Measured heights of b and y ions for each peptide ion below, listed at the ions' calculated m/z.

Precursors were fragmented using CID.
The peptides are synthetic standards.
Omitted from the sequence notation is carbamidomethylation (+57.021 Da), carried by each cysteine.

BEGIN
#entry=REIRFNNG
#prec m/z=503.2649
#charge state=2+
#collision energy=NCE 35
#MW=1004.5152
    190.082 : 91 = y2
    278.172 : 364 = b4++
    286.151 : 545 = b2
    351.706 : 182 = b5++
    360.693 : 364 = y6++
    399.235 : 545 = b3
    408.727 : 545 = b6++
    451.194 : 182 = y4
    465.749 : 727 = b7++
    555.336 : 182 = b4
    607.295 : 91 = y5
    720.379 : 1000 = y6
    849.421 : 545 = y7
END

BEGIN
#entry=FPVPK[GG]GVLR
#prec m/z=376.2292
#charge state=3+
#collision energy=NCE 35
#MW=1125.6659
    175.119 : 60 = y1
    222.650 : 10 = y4++
    245.128 : 190 = b2
    288.203 : 310 = y2
    342.197 : 710 = b5++
    344.197 : 590 = b3
    387.271 : 150 = y3
    392.245 : 1000 = y6++
    420.242 : 90 = b7++
    441.250 : 370 = b4
    444.293 : 660 = y4
    476.784 : 10 = b8++
    490.306 : 330 = y8++
    683.388 : 20 = b5
    783.484 : 20 = y6
END

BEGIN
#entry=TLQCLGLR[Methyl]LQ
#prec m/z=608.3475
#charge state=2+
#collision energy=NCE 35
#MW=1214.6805
    215.139 : 20 = b2
    260.160 : 30 = y2
    343.198 : 10 = b3
    430.277 : 80 = y3
    478.771 : 130 = b8++
    501.282 : 150 = y8++
    503.228 : 20 = b4
    535.313 : 210 = b9++
    543.361 : 70 = y4
    600.383 : 1000 = y5
    616.312 : 20 = b5
    673.334 : 20 = b6
    713.467 : 30 = y6
    786.418 : 40 = b7
    873.497 : 70 = y7
    956.535 : 120 = b8
    1001.556 : 30 = y8
    1069.619 : 80 = b9
END

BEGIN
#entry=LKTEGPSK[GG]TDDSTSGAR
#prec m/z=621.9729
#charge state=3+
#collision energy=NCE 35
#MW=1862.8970
    242.186 : 150 = b2
    303.178 : 50 = y3
    343.234 : 40 = b3
    390.210 : 110 = y4
    455.199 : 30 = y9++
    472.277 : 110 = b4
    478.264 : 100 = b8++
    491.257 : 150 = y5
    528.788 : 100 = b9++
    529.298 : 110 = b5
    576.268 : 100 = y10++
    578.289 : 470 = y6
    586.301 : 280 = b10++
    643.815 : 130 = b11++
    668.310 : 150 = y12++
    687.331 : 160 = b12++
    693.316 : 290 = y7
    696.821 : 490 = y13++
    713.383 : 40 = b7
    737.855 : 70 = b13++
    761.342 : 120 = y14++
    781.371 : 50 = b14++
    808.343 : 220 = y8
    811.866 : 1000 = y15++
    845.400 : 20 = b16++
    875.914 : 50 = y16++
    909.391 : 210 = y9
    955.521 : 40 = b8
END

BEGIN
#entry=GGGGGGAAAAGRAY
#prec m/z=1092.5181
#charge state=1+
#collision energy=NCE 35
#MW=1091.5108
    414.173 : 20 = b7
    466.241 : 50 = y4
    485.210 : 30 = b8
    537.278 : 60 = y5
    556.247 : 90 = b9
    608.315 : 70 = y6
    627.284 : 80 = b10
    679.352 : 50 = y7
    684.306 : 20 = b11
    750.389 : 50 = y8
    807.411 : 150 = y9
    840.407 : 1000 = b12
    864.432 : 130 = y10
    911.444 : 340 = b13
    921.454 : 110 = y11
    978.475 : 270 = y12
    1035.497 : 60 = y13
END

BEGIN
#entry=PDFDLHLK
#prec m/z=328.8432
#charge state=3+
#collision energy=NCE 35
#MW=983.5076
    147.113 : 30 = y1
    199.132 : 90 = y3++
    213.087 : 70 = b2
    255.674 : 1000 = y4++
    260.197 : 80 = y2
    313.187 : 10 = y5++
    360.155 : 20 = b3
    363.166 : 60 = b6++
    386.721 : 180 = y6++
    397.256 : 90 = y3
    419.708 : 30 = b7++
    444.235 : 200 = y7++
    475.182 : 490 = b4
    510.340 : 20 = y4
    588.266 : 20 = b5
    625.367 : 50 = y5
END

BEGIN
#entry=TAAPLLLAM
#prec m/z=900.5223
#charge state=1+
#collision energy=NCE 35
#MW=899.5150
    447.264 : 20 = y4
    454.266 : 40 = b5
    567.350 : 320 = b6
    657.400 : 650 = y6
    680.434 : 820 = b7
    728.438 : 220 = y7
    751.471 : 1000 = b8
END

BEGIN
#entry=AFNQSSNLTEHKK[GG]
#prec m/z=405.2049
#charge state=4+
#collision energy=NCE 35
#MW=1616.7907
    219.113 : 170 = b2
    252.805 : 30 = y5+++
    261.156 : 160 = y1
    263.658 : 40 = y3++
    290.500 : 30 = y6+++
    328.180 : 30 = y4++
    328.514 : 100 = y7+++
    333.156 : 50 = b3
    357.524 : 130 = y8+++
    378.704 : 290 = y5++
    386.535 : 680 = y9+++
    389.251 : 40 = y2
    429.221 : 40 = y10+++
    435.246 : 310 = y6++
    453.221 : 10 = b12+++
    461.214 : 680 = b4
    467.236 : 700 = y11+++
    492.267 : 1000 = y7++
    516.258 : 100 = y12+++
    526.310 : 20 = y3
    535.783 : 650 = y8++
    548.246 : 30 = b5
    579.299 : 210 = y9++
    635.278 : 30 = b6
    643.328 : 20 = y10++
    749.321 : 20 = b7
END

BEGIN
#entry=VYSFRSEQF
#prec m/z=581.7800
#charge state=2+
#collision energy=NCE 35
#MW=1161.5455
    166.086 : 10 = y1
    263.139 : 280 = b2
    294.145 : 60 = y2
    350.171 : 40 = b3
    435.211 : 20 = b7++
    450.714 : 60 = y7++
    497.239 : 10 = b4
    499.241 : 410 = b8++
    510.219 : 40 = y4
    653.341 : 80 = b5
    666.321 : 60 = y5
    740.373 : 30 = b6
    813.389 : 80 = y6
    869.415 : 150 = b7
    900.421 : 1000 = y7
    997.474 : 140 = b8
END

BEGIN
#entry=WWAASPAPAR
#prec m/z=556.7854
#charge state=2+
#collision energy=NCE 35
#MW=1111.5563
    175.119 : 10 = y1
    256.153 : 20 = y5++
    343.209 : 130 = y3
    373.166 : 450 = b2
    414.246 : 20 = y4
    444.203 : 220 = b3
    463.746 : 20 = y9++
    511.299 : 620 = y5
    515.240 : 190 = b4
    598.331 : 390 = y6
    602.272 : 200 = b5
    669.368 : 290 = y7
    740.405 : 1000 = y8
    770.362 : 40 = b7
    926.484 : 30 = y9
    938.452 : 10 = b9
END